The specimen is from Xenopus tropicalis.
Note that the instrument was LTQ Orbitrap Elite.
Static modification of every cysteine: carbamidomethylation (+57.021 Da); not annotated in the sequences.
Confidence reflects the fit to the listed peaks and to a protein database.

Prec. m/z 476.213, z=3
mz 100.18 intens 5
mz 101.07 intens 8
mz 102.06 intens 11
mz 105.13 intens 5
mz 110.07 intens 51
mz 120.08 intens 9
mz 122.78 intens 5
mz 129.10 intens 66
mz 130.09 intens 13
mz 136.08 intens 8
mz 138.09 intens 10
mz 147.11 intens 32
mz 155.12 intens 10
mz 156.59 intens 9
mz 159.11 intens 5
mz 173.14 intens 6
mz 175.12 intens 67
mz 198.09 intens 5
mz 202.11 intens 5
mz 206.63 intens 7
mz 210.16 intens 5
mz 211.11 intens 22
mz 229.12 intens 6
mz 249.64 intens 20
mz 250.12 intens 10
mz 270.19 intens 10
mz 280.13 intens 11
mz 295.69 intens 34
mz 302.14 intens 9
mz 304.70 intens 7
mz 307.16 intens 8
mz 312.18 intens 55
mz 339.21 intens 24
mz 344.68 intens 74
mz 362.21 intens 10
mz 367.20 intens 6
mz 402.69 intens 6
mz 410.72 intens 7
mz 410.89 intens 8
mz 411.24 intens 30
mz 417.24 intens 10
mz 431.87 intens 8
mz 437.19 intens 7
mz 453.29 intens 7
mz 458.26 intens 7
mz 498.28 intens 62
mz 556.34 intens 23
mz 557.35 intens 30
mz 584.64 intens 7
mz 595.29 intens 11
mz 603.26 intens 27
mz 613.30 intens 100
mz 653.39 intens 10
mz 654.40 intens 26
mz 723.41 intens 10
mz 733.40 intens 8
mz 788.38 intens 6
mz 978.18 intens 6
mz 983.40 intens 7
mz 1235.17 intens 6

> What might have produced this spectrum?
LRS(+79.97)PS(+79.97)IDSVHR
How sure: 99%

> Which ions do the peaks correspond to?
110.07 immonium H, 156.59 y2 2+, 175.12 y1, 229.12 internal ID, 249.64 y4 2+, 270.19 b2, 302.14 b5-H3PO4 2+, 307.16 y5 2+, 312.18 y2, 339.21 b3-H3PO4, 411.24 y3, 437.19 b3, 498.28 y4, 595.29 y5-H2O, 603.26 b5-H3PO4, 613.30 y5

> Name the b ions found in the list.
b2 and b3.

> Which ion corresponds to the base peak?
The peak at m/z 613.30 belongs to y5, i.e. the last 5 residues (DSVHR), charge 1+.